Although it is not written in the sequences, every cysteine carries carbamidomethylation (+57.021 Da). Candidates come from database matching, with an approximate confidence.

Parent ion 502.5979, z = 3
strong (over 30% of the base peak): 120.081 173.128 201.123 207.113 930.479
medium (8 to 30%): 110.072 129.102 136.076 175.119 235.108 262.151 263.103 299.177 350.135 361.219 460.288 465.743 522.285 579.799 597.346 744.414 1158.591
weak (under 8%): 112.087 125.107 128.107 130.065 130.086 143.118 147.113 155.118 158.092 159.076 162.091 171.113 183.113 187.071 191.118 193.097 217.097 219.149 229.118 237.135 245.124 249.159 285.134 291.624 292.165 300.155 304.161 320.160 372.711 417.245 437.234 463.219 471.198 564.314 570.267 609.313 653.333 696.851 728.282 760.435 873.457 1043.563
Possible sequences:
#1 LSFDIGEFHVVSR	0.99
Calculated mass: 1504.7674 Da
Precursor mass error: +2.9 ppm
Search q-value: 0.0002
Protein's organism: Acetivibrio thermocellus
Measured neutral mass: 1504.772 Da
Order not fixed by the main ion series: none
Assignments:
110.072 H immonium
112.087 R-NH3 immonium
120.081 F immonium
143.118 int IG-CO
158.092 y1-NH3
159.076 int GE-CO
171.113 int IG
173.128 a2
175.119 y1
183.113 b2-H2O
187.071 int GE
201.123 b2
207.113 int SF-CO
217.097 int SF-H2O
229.118 int DI
235.108 int SF
237.135 int HV
245.124 y2-NH3
262.151 y2
263.103 int FD
285.134 int FH
299.177 y5++
300.155 int IGE
350.135 int SFD
361.219 y3
372.711 y6++
437.234 y7++
460.288 y4
463.219 b4
465.743 y8++
471.198 int GEFH
522.285 y9++
579.799 y10++
597.346 y5
653.333 y11++
696.851 y12++
744.414 y6
873.457 y7
930.479 y8
1043.563 y9
1158.591 y10

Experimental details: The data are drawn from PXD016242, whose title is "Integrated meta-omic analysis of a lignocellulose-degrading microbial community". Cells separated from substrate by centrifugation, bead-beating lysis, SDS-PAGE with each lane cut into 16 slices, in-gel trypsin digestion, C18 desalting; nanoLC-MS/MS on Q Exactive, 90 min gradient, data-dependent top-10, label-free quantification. Sample details: organism: SEM1b microbial consortium (Ruminiclostridium thermocellum, Coprothermobacter proteolyticus, Methanothermobacter thermautotrophicus and others); material: cells from culture; medium: spruce cellulose medium; time: 23 h. Digest: trypsin. The fragmentation method was HCD, and the measurements were made on Q Exactive.